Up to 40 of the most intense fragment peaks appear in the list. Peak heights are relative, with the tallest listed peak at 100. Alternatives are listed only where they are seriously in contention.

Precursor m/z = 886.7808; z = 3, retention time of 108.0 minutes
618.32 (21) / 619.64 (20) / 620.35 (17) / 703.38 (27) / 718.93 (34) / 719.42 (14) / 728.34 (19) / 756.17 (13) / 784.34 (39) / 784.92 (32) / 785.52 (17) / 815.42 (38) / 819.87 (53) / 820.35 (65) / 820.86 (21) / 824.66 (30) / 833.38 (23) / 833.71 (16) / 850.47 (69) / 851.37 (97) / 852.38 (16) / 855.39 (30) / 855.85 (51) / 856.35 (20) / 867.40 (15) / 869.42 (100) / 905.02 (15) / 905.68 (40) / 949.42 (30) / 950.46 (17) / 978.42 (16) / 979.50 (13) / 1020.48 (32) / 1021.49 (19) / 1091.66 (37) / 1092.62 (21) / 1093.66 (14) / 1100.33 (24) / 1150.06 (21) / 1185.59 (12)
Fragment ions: {"y6": 703.38, "y7 +F": 850.47, "y8 +V": 949.42, "y9 +A": 1020.48, "b3 +[TMTpro]-LTV": 618.32, "b11²⁺": 728.34, "b13²⁺ +IA": 820.35, "b14²⁺ +A": 855.85, "b15²⁺ +V": 905.02, "b16²⁺ +F": 978.42, "b18²⁺ +NE": 1100.33, "b19²⁺ +V": 1150.06, "b20²⁺ +A": 1185.59, "y7-NH3": 833.38, "b11-H2O²⁺": 718.93, "y14²⁺ or b12²⁺": 784.34, "y10 or b8": 1091.66, "y8+i": 950.46, "y9+i": 1021.49}
Likeliest peptide: [TMTpro]-LTVSGDDVM[Oxidation]SEIAAVFNEVADR [strong]
PTMs: a TMTpro tag on the N-terminus and oxidation on M9
Formula: C107[13C]7H185N27[15N]2O41S
Calculated mass: 2657.3179 Da
Share of listed intensity explained: 47%
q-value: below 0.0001
Protein match: Circadian input-output histidine kinase CikA (KY5_5876, A0A291QHD3)
Position in protein: 58-79
Observed mass: 2657.321 Da
Order not shown by the fragments: L1-V3, S4-E11, I12-A13, N17-E18, D21-R22

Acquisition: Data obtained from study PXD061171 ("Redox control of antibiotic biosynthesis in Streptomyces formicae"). Sample source (organism): Streptomyces formicae. Proteolysis was carried out with trypsin. Which instrument and fragmentation? Orbitrap Eclipse and CID. The fragment scans are low resolution (about ±0.5 m/z).